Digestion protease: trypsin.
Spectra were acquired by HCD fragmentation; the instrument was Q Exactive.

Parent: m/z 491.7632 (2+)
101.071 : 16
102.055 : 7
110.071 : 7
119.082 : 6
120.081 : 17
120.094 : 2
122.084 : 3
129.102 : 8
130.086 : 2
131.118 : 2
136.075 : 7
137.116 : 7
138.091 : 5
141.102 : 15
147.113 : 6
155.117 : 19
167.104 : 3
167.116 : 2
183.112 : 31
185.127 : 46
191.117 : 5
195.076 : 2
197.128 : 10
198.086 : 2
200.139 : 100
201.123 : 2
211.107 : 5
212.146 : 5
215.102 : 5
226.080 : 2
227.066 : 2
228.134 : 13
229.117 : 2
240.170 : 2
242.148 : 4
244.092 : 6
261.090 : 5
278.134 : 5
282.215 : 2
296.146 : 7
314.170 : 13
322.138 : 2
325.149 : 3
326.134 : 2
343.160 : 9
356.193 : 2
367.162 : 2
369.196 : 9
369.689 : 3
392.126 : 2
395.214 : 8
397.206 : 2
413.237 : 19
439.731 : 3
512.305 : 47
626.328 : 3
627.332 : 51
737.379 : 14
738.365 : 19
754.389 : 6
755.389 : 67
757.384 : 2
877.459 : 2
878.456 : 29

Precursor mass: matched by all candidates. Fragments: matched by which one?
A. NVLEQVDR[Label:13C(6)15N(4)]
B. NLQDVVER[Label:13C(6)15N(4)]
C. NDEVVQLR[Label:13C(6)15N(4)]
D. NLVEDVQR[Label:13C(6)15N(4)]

B, sequence NLQDVVER[Label:13C(6)15N(4)]. Matched b and y ions stand at 1 for A, 8 for B, 1 for C and 3 for D.

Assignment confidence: 0.99
Ion assignments:
101.071  immonium Q
102.055  immonium E
167.116  y1-H2O+
185.127  y1+
200.139  a2+
201.123  internal VE-CO
211.107  b2-NH3+
215.102  internal DV
228.134  b2+
229.117  internal VE
242.148  internal LQ
244.092  internal QD
314.170  y2+
343.160  internal QDV
356.193  b3+
369.196  y6-H2O++
369.689  y6-NH3++
413.237  y3+
512.305  y4+
627.332  y5+
737.379  y6-H2O+
738.365  y6-NH3+
755.389  y6+